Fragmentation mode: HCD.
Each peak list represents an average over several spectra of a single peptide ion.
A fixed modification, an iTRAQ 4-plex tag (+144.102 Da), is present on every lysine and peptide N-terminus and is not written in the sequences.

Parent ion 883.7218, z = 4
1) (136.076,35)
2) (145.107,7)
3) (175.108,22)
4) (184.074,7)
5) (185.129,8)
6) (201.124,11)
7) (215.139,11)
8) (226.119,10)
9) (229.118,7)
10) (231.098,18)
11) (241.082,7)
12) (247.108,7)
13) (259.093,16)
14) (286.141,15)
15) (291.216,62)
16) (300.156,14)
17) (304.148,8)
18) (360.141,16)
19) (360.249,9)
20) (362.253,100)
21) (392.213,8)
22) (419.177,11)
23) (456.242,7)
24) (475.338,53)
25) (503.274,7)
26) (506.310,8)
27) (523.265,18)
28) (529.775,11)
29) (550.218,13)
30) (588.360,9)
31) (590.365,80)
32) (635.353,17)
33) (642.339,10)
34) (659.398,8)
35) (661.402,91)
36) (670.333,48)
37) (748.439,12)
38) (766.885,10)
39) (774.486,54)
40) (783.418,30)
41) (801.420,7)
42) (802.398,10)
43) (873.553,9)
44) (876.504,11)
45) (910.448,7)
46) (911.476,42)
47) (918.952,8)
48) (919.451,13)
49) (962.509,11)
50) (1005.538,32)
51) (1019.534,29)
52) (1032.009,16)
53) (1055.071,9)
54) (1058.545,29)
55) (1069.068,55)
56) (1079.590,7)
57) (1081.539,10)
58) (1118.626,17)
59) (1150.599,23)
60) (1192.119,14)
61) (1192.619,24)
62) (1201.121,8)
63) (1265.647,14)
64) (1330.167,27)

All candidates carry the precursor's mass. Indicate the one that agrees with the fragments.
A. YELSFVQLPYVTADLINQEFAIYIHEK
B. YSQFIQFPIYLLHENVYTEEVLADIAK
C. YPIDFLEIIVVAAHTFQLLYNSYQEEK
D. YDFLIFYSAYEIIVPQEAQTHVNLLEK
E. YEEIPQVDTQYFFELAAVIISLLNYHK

Answer: B (YSQFIQFPIYLLHENVYTEEVLADIAK). How many b and y ions match? 1 for A, 19 for B, 2 for C, 2 for D and 1 for E.

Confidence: 99%
Ion assignments: immonium Y (136.076), tag ion (145.107), internal-LA (185.129), internal-EV-CO (201.124), internal-EV (229.118), internal-TE (231.098), internal-EE-H2O (241.082), internal-EE (259.093), y1 (291.216), internal-LAD (300.156), internal-TEE (360.141), y2 (362.253), y3 (475.338), b3 (523.265), y4 (590.365), a4 (642.339), y5 (661.402), b4 (670.333), y6 (774.486), b5 (783.418), y7 (873.553), b6 (911.476), b14^2+ (962.509), b15^2+ (1019.534), b7 (1058.545), b16^2+ (1069.068), b17^2+ (1150.599), b18-H2O^2+ (1192.119), b18-NH3^2+ (1192.619), b18^2+ (1201.121), b19^2+ (1265.647), b20^2+ (1330.167)